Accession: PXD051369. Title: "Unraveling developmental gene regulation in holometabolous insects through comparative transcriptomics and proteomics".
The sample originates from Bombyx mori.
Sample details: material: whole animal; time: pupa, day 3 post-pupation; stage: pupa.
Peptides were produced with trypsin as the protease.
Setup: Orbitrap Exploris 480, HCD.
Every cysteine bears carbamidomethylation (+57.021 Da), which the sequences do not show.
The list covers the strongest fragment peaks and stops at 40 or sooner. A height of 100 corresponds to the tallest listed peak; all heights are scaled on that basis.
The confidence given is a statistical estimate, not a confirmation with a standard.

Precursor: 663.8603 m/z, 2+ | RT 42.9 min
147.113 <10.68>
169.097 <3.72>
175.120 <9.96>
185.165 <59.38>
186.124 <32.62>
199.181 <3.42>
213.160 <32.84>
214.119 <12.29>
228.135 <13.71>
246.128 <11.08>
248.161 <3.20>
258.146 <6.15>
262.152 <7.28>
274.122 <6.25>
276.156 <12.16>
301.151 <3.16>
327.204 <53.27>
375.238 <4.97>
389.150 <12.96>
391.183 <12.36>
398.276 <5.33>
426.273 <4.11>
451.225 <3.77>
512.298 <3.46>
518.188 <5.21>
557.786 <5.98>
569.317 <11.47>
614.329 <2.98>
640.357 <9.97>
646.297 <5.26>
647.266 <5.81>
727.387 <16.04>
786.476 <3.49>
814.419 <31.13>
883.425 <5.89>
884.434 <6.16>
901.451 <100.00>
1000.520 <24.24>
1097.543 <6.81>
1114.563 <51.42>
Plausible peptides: {"VINVSSSAGHLSR": 0.99}
Calculated mass: 1325.7052 Da; Precursor mass error: +0.7 ppm; Cleavages seen: 12 of 12; From protein: carbonyl reductase (NADPH) (101745818, A0A8R2AIK7); Location: 133-145; Residues the ladder does not order: none
Assigned peaks:
147.113 <10.68> "unassigned"
169.097 <3.72> "unassigned"
175.120 <9.96> "y1"
185.165 <59.38> "a2"
186.124 <32.62> "internal NV-CO"
199.181 <3.42> "unassigned"
213.160 <32.84> "b2"
214.119 <12.29> "internal NV"
228.135 <13.71> "internal IN"
246.128 <11.08> "unassigned"
248.161 <3.20> "unassigned"
258.146 <6.15> "unassigned"
262.152 <7.28> "y2"
274.122 <6.25> "unassigned"
276.156 <12.16> "unassigned"
301.151 <3.16> "internal NVS"
327.204 <53.27> "b3"
375.238 <4.97> "y3"
389.150 <12.96> "unassigned"
391.183 <12.36> "unassigned"
398.276 <5.33> "a4"
426.273 <4.11> "b4"
451.225 <3.77> "y9++"
512.298 <3.46> "y4"
518.188 <5.21> "unassigned"
557.786 <5.98> "y11++"
569.317 <11.47> "y5"
614.329 <2.98> "y12++"
640.357 <9.97> "y6"
646.297 <5.26> "unassigned"
647.266 <5.81> "unassigned"
727.387 <16.04> "y7"
786.476 <3.49> "unassigned"
814.419 <31.13> "y8"
883.425 <5.89> "unassigned"
884.434 <6.16> "unassigned"
901.451 <100.00> "y9"
1000.520 <24.24> "y10"
1097.543 <6.81> "y11-NH3"
1114.563 <51.42> "y11"